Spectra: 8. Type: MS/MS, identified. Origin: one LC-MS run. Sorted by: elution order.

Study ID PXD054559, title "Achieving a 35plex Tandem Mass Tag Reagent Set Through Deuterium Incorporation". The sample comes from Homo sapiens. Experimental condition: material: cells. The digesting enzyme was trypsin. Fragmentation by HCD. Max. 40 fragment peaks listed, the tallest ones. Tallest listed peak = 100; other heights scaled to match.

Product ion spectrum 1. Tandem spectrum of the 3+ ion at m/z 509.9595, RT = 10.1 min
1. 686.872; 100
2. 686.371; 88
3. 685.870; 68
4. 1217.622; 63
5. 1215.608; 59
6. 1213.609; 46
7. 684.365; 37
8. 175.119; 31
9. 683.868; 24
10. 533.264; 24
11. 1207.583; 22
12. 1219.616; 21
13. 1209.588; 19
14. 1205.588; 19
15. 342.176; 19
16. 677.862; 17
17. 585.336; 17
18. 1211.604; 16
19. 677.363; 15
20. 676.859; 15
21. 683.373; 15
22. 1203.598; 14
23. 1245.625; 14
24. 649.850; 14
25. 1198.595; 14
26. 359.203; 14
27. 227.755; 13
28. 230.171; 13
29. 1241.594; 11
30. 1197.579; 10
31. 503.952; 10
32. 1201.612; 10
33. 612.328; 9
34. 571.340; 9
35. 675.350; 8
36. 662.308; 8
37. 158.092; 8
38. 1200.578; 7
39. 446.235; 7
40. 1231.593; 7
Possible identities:
1. (+304.21)-K(+304.21)EESSPSR (90%)
Peak labels: {"158.092": "y1-NH3", "175.119": "y1", "342.176": "y3-NH3", "359.203": "y3", "446.235": "y4", "503.952": "parent-H2O+++", "533.264": "y5", "585.336": "b5++", "662.308": "y6"}

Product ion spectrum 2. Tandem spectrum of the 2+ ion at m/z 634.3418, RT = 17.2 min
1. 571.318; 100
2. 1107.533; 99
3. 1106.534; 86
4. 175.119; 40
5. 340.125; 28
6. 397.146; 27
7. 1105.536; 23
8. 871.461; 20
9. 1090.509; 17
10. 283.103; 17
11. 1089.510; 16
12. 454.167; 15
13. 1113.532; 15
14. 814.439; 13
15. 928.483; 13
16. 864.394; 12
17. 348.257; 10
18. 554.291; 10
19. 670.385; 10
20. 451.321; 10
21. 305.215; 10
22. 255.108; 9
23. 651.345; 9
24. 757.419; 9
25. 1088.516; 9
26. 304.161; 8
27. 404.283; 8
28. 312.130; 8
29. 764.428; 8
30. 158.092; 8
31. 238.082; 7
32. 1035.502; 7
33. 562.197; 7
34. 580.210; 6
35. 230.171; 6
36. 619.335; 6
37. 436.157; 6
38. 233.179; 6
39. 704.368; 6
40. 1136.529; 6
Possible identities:
1. (+304.21)-VC(+57.02)SLSNQR (90%)
Peak labels: {"158.092": "y1-NH3", "175.119": "y1", "305.215": "whole tag", "404.283": "b1", "651.345": "b3", "704.368": "y6", "764.428": "b4", "864.394": "y7"}

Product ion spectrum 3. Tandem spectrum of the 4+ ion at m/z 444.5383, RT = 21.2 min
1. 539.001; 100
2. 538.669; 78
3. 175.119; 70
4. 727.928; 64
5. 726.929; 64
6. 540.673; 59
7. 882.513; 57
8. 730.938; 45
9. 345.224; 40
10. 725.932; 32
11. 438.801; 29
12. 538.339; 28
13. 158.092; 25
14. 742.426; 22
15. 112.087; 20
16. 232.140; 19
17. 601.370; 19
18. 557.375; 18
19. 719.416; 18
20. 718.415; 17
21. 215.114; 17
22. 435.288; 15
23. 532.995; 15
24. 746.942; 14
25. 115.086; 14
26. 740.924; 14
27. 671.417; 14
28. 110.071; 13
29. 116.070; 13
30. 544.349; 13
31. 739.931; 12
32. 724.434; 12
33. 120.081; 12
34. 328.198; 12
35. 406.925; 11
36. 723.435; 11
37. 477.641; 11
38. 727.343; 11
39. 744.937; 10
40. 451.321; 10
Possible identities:
1. (+304.21)-K(+304.21)RPNNLVIGR (99%)
Peak labels: {"112.087": "Imm-R-NH3", "158.092": "y1-NH3", "175.119": "y1", "215.114": "y2-NH3", "232.140": "y2", "328.198": "y3-NH3", "345.224": "y3", "406.925": "b5+++", "438.801": "b2-NH3++", "477.641": "b7+++", "544.349": "b4-NH3++", "557.375": "y5", "601.370": "b5-NH3++", "671.417": "y6", "882.513": "y8"}

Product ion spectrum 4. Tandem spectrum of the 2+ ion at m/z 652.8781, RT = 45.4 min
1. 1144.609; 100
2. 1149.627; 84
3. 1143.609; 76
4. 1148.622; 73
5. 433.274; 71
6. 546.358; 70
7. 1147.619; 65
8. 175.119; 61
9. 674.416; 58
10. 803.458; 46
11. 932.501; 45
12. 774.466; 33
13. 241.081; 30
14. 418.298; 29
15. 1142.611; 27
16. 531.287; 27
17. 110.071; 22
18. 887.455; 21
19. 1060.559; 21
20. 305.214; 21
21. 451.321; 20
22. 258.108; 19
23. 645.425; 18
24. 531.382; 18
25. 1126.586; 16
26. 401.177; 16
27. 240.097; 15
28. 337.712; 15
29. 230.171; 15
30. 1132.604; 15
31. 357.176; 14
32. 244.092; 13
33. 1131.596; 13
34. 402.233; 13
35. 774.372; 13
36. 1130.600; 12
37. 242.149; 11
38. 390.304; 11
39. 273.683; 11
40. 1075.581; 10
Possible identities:
1. (+304.21)-LINELNER (99%)
Peak labels: {"175.119": "y1", "305.214": "whole tag", "390.304": "a1", "401.177": "y3-NH3", "418.298": "b1", "531.287": "y4", "531.382": "b2", "645.425": "b3", "774.372": "y6", "774.466": "b4", "887.455": "y7"}

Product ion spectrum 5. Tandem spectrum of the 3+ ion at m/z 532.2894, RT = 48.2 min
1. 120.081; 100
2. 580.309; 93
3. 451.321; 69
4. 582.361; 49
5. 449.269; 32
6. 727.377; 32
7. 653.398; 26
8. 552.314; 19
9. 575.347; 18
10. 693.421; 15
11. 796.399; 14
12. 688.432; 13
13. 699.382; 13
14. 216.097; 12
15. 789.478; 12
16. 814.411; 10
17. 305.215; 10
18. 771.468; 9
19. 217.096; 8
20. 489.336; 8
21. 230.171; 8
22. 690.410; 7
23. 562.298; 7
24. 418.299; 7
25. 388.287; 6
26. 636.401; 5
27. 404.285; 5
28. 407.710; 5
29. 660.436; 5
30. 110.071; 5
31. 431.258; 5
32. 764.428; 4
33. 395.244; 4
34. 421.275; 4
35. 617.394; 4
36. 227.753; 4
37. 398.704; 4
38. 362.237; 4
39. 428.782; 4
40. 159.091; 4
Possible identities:
1. (+304.21)-GSMFSQAMK(+304.21) (99%)
Peak labels: {"120.081": "Imm-F", "216.097": "int. SQ", "305.215": "whole tag", "362.237": "b1", "421.275": "a2", "431.258": "b2-H2O", "449.269": "b2", "451.321": "y1", "552.314": "a3", "562.298": "b3-H2O", "580.309": "b3", "582.361": "y2", "653.398": "y3", "699.382": "a4", "727.377": "b4", "764.428": "y4-NH3", "796.399": "b5-H2O", "814.411": "b5"}

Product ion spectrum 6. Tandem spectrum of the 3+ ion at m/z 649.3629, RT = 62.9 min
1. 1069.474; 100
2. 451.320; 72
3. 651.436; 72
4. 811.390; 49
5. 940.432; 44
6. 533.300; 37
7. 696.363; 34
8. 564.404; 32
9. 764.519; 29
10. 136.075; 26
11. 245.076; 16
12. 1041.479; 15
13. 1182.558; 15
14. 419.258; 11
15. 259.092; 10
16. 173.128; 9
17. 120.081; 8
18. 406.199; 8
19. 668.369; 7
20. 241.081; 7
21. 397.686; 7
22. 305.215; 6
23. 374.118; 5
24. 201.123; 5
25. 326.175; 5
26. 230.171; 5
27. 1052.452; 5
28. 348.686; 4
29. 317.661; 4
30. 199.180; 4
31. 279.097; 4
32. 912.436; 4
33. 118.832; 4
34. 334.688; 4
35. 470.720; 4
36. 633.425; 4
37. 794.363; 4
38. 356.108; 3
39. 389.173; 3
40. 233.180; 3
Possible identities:
1. (+304.21)-NNYDEEIISLK(+304.21) (99%)
Peak labels: {"136.075": "Imm-Y", "173.128": "int. IS-CO", "201.123": "int. IS", "241.081": "int. EE-H2O", "245.076": "int. DE", "259.092": "int. EE", "279.097": "int. YD", "305.215": "whole tag", "356.108": "int. DEE-H2O", "374.118": "int. DEE", "419.258": "b1", "451.320": "y1", "533.300": "b2", "564.404": "y2", "633.425": "y3-H2O", "651.436": "y3", "668.369": "a3", "696.363": "b3", "764.519": "y4", "794.363": "b4-NH3", "811.390": "b4", "912.436": "a5", "940.432": "b5", "1041.479": "a6", "1052.452": "b6-NH3", "1069.474": "b6", "1182.558": "b7"}

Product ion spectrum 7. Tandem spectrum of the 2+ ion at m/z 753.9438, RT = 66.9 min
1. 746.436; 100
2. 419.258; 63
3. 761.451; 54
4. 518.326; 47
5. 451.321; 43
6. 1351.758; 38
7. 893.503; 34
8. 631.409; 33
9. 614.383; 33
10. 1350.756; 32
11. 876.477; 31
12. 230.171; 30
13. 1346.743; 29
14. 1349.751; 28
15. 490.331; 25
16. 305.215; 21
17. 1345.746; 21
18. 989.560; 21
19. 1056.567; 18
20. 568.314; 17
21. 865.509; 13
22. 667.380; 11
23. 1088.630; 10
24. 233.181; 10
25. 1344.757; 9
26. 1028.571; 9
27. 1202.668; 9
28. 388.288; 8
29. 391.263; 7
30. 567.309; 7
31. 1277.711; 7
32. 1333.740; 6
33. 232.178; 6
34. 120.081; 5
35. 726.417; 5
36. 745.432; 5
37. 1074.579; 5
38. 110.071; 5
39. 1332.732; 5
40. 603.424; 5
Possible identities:
1. (+304.21)-NVLDFYK(+304.21) (99%)
Peak labels: {"120.081": "Imm-F", "305.215": "whole tag", "391.263": "a1", "419.258": "b1", "451.321": "y1", "490.331": "a2", "518.326": "b2", "614.383": "y2", "631.409": "b3", "745.432": "parent-NH3++", "746.436": "b4", "761.451": "y3", "865.509": "a5", "876.477": "y4", "893.503": "b5", "989.560": "y5", "1028.571": "a6", "1056.567": "b6", "1088.630": "y6"}

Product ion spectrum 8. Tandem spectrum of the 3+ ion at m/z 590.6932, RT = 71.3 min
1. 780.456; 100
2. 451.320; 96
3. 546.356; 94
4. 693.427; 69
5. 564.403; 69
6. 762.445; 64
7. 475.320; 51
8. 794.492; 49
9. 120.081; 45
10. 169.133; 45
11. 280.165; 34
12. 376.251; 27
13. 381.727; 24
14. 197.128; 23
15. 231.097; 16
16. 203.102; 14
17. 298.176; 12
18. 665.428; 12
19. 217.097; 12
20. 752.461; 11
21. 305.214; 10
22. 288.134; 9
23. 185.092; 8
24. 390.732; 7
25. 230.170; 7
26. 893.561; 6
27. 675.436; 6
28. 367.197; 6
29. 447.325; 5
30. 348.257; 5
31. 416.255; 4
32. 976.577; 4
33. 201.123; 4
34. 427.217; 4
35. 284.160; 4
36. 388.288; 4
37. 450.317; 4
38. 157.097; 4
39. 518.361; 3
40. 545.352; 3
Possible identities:
1. (+304.21)-AVAFSPVTELK(+304.21) (99%)
Peak labels: {"120.081": "Imm-F", "157.097": "int. SP-CO", "169.133": "int. PV-CO", "185.092": "int. SP", "197.128": "int. PV", "201.123": "int. VT", "203.102": "int. TE-CO", "231.097": "int. TE", "280.165": "int. PVT-H2O", "284.160": "int. SPV", "298.176": "int. PVT", "305.214": "whole tag", "348.257": "a1", "376.251": "b1", "427.217": "int. PVTE", "447.325": "a2", "451.320": "y1", "475.320": "b2", "518.361": "a3", "546.356": "b3", "564.403": "y2", "665.428": "a4", "675.436": "y3-H2O", "693.427": "b4", "752.461": "a5", "762.445": "b5-H2O", "780.456": "b5", "794.492": "y4", "893.561": "y5", "976.577": "b7"}